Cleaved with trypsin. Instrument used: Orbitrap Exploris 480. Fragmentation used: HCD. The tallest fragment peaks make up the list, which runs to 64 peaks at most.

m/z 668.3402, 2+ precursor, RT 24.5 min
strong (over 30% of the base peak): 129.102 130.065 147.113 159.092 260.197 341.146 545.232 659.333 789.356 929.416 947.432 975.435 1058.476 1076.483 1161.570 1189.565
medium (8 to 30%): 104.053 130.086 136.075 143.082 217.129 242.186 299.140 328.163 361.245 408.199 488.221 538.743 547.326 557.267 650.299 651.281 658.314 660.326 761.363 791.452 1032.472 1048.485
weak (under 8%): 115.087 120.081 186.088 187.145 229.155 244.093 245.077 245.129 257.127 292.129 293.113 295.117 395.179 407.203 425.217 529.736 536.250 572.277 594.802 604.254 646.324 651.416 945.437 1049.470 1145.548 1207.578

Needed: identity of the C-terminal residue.
Residue: lysine (K).

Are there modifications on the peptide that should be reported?
No modification to report.

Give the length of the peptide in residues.
A total of 11 residues.

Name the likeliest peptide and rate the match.
RGSEDIMWTIK
Est. probability: 99%

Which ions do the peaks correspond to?
147.113	y1
260.197	y2
361.245	y3
547.326	y4
791.452	y6
545.232	b5
658.314	b6
789.356	b7
395.179	b7++
975.435	b8
488.221	b8++
1076.483	b9
538.743	b9++
1189.565	b10
129.102	y1-H2O
130.086	y1-NH3
242.186	y2-H2O
1161.570	y10-H2O
1058.476	b9-H2O
529.736	b9-H2O++
761.363	a7
1048.485	a9
659.333	precursor-H2O++
245.077	int. ED
104.053	immonium M
159.092	immonium W

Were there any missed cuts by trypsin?
Yes, 1; the enzyme did not cut after R1.

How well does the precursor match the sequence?
Since the calculated m/z is 668.3399, the error works out to +0.4 ppm.